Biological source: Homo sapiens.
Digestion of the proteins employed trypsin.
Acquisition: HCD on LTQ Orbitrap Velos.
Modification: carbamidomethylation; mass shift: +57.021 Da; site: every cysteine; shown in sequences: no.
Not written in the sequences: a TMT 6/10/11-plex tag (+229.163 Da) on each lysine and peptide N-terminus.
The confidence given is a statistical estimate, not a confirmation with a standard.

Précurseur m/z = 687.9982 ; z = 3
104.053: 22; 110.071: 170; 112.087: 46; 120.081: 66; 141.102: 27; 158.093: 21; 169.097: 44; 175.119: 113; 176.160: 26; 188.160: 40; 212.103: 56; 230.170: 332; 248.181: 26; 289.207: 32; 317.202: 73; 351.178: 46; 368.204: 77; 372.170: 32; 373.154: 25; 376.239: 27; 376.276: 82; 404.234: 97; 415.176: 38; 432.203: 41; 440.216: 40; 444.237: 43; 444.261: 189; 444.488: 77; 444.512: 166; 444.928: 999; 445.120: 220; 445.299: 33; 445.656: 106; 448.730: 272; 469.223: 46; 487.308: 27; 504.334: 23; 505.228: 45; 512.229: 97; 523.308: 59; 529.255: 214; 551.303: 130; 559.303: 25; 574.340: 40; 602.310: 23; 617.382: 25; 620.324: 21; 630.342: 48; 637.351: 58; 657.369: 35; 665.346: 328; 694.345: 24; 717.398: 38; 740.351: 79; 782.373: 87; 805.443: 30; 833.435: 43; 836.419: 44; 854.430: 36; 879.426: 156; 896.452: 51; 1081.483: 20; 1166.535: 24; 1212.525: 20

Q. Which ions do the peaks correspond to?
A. {"y1 +R": 175.119, "y3 +PC": 432.203, "y4 +P": 529.255, "y7 +PNR": 896.452, "y7^2": 448.730, "b1 +S": 317.202, "b2 +S": 404.234, "b3 +F": 551.303, "b4 +N": 665.346, "b6 +PA": 833.435, "b9 +MSD": 1166.535, "y1-17": 158.093, "y3-17": 415.176, "y4-17": 512.229, "y6-17": 782.373, "y7-17": 879.426, "y7-17^2": 440.216, "y9-17": 1081.483, "y10-17": 1212.525, "a1": 289.207, "a2": 376.239, "a3": 523.308, "a4": 637.351, "a6": 805.443, "internal PNR": 368.204, "immonium M": 104.053, "immonium R-17": 112.087, "immonium F": 120.081, "intact tag": 230.170}

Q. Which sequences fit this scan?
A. SSFNPAMSDPNRPPCR
Certainty: 99%

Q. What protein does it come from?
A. Carboxypeptidase E (CPE, P16870), residues 286 to 301.

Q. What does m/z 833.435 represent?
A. Peak at m/z 833.435, assigned b6: the first 6 residues (SSFNPA), charge 1+.

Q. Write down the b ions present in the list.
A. b1, b2, b3, b4, b6 and b9.